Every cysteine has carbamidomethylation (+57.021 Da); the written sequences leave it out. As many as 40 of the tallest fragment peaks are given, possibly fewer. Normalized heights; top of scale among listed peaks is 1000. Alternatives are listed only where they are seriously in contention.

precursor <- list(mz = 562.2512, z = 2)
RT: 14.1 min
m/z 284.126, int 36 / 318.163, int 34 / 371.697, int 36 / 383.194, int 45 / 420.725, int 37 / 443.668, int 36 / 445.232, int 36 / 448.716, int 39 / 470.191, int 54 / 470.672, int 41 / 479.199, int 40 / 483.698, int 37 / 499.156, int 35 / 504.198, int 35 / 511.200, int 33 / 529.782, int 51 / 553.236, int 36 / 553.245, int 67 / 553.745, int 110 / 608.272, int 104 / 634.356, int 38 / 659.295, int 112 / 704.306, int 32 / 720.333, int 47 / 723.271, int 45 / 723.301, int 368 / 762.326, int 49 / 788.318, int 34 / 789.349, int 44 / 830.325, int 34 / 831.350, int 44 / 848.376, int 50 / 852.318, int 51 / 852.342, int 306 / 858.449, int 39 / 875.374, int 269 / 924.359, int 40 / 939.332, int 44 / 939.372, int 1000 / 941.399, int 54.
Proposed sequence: ALSEDNAM[Oxidation]EK (prob. 90%)
Formula: C44H74N12O20S; Monoisotopic mass: 1122.4863 Da; Cleavages seen: 4 of 9; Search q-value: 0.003; Protein's organism: Candidatus Lokiarchaeum; Residues whose order the peaks leave open: A1-L2, N6-K10
Peak labels:
  939.37 y8
  723.30 y6
  852.34 y7
  875.37 y8-64
  608.27 y5
  553.25 parent-18^2+
  470.19 y8^2+
  383.19 b4-18

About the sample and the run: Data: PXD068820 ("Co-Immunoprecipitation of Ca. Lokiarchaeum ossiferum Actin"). The sample is from Candidatus Lokiarchaeum ossiferum. Mild formaldehyde crosslinking, detergent lysis, anti-Lokiactin or IgG magnetic-bead IP; on-bead LysC/trypsin digestion, C18 StageTips; nanoLC (Aurora C18, 60 min gradient) on timsTOF HT in DDA-PASEF mode; FragPipe label-free quantification. Sample conditions: material: formaldehyde-crosslinked cell lysate; treatment: IgG beads (control); extract: immunoprecipitation, on-bead digest. Digest: trypsin. Spectra from timsTOF HT.